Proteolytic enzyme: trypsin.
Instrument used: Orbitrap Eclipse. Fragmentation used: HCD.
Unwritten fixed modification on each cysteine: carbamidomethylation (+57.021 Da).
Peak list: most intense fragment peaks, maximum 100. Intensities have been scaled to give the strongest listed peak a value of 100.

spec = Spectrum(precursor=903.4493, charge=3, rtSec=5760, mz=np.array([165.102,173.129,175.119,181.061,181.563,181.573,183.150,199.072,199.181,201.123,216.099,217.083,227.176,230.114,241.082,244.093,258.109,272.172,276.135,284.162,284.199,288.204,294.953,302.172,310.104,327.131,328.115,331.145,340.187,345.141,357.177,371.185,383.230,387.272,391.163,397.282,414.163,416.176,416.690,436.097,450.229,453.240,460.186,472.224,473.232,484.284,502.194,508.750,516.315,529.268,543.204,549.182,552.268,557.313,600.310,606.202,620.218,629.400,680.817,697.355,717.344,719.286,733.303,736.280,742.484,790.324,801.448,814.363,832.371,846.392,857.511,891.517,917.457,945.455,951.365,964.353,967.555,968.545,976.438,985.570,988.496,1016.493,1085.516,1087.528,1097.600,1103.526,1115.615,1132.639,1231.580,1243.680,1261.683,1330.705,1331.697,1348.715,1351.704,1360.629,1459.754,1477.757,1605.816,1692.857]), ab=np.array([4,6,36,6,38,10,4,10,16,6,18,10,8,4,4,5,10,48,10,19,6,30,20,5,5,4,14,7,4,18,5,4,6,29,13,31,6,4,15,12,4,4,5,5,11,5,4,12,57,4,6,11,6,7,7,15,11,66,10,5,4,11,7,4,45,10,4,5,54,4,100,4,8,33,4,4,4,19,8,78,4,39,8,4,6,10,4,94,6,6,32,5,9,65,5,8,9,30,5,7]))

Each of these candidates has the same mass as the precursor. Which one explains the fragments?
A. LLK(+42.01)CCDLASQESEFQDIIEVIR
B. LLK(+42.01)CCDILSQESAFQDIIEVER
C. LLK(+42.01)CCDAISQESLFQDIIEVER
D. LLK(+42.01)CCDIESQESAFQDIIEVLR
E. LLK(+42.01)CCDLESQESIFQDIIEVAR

Option A: LLK(+42.01)CCDLASQESEFQDIIEVIR. Matched ions (b and y): 29 for A, 9 for B, 19 for C, 17 for D and 9 for E.

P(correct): 0.95
Peak identities:
175.119 y(1)
199.072 int ES-H2O
199.181 a(2)
216.099 int SQ
217.083 int ES
227.176 b(2)
230.114 int QE-CO
244.093 int QD
258.109 int QE
276.135 int FQ
284.199 int LK(+42.01)
288.204 y(2)
327.131 int SQE-H2O
331.145 int K(+42.01)C
345.141 int SQE
357.177 int QDI
387.272 y(3)
391.163 int FQD
397.282 b(3)
416.176 int ASQE
416.690 b(6)++
436.097 int CCD
460.186 int CDLA
473.232 b(7)++
484.284 y(8)-H2O++
508.750 b(8)++
516.315 y(4)
549.182 int CCDL
552.268 b(9)++
557.313 b(4)
606.202 int K(+42.01)CCD
629.400 y(5)
680.817 b(11)++
717.344 b(5)
742.484 y(6)
814.363 b(6)-H2O
832.371 b(6)
857.511 y(7)
917.457 a(7)
945.455 b(7)
967.555 y(8)-H2O
968.545 y(8)-NH3
985.570 y(8)
988.496 a(8)
1016.493 b(8)
1085.516 b(9)-H2O
1103.526 b(9)
1115.615 y(9)-NH3
1132.639 y(9)
1231.580 b(10)
1243.680 y(10)-H2O
1261.683 y(10)
1330.705 y(11)-H2O
1331.697 y(11)-NH3
1348.715 y(11)
1360.629 b(11)
1459.754 y(12)-H2O
1477.757 y(12)
1605.816 y(13)
1692.857 y(14)